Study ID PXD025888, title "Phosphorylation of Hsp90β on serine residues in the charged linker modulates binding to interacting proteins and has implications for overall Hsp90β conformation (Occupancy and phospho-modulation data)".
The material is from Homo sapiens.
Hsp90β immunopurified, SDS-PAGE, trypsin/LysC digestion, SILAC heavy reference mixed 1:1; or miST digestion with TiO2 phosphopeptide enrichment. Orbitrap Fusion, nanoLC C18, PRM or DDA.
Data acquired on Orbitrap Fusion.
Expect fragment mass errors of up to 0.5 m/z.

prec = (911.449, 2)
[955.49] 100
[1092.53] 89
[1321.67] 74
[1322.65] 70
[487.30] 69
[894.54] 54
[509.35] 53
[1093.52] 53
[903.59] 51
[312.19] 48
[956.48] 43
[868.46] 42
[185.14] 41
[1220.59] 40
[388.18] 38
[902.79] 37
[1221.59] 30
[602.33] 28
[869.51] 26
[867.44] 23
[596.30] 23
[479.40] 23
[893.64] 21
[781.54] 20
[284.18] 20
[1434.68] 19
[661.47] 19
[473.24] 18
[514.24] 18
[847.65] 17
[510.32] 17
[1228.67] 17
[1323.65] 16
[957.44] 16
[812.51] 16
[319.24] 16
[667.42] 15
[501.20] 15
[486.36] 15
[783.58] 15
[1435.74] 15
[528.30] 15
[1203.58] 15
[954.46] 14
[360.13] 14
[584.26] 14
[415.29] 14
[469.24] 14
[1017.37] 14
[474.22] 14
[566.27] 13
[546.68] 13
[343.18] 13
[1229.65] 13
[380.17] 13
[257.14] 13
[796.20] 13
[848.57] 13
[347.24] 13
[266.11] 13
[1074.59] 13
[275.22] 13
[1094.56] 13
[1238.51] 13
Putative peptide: AGAGMITQHSSNASPINR(+10.01) (very strong, 99%)
Modified residues: a heavy SILAC label on R18
Elemental formula: C67[13C]6H122N22[15N]4O26S
Monoisotopic mass: 1820.8827 Da
Intensity explained: 63%
Protein's organism: Homo sapiens
Peak identities:
185.14,y1
509.35,y4
596.30,y5
667.42,y6
781.54,y7
868.46,y8
955.49,y9
1092.53,y10
1220.59,y11
1321.67,y12
661.47,y12(2+)
1434.68,y13
783.58,y14(2+)
847.65,y16(2+)
257.14,b4
388.18,b5
501.20,b6
602.33,b7
867.44,b9
954.46,b10
1074.59,y10-H2O
1203.58,y11-NH3
584.26,b7-H2O
360.13,a5
473.24,a6
902.79,parent-H2O(2+)
510.32,y4 isotope
869.51,y8 isotope
956.48,y9 isotope
1093.52,y10 isotope
1221.59,y11 isotope
1322.65,y12 isotope
1435.74,y13 isotope